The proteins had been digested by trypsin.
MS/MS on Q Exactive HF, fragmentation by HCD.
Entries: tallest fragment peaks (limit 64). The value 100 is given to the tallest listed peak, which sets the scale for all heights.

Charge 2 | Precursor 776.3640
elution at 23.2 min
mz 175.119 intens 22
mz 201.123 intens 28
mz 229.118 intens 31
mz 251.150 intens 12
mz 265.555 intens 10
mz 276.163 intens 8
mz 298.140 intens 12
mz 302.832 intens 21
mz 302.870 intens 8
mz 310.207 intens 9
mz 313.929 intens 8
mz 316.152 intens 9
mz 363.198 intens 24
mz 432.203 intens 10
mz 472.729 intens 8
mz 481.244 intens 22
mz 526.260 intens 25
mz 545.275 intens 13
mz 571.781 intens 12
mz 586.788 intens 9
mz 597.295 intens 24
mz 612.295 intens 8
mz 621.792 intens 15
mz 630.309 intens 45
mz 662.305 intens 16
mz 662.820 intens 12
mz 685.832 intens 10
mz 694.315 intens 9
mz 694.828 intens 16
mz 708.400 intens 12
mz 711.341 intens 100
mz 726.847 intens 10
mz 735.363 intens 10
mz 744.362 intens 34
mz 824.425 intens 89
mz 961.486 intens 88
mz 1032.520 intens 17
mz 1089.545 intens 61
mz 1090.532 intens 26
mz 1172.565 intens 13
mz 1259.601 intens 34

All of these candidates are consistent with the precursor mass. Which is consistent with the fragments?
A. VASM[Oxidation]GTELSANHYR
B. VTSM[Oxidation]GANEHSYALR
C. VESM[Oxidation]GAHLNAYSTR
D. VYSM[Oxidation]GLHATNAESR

C. Matched fragment ions of the b and y series: 2 for A, 2 for B, 15 for C and 1 for D.

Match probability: 0.99
Explained peaks:
y1 +R	175.119
y2 +T	276.163
y3 +S	363.198
y4 +Y	526.260
y5 +A	597.295
y6 +N	711.341
y7 +L	824.425
y8 +H	961.486
y8++	481.244
y9 +A	1032.520
y10 +G	1089.545
y10++	545.275
y12++ +SM[Oxidation]	662.305
b2 +VE	229.118
b3 +S	316.152
y6-NH3	694.315
y8-NH3++	472.729
y12-CH4SO++	630.309
b3-H2O	298.140
a2	201.123
prec-CH4SO++	744.362
int HL	251.150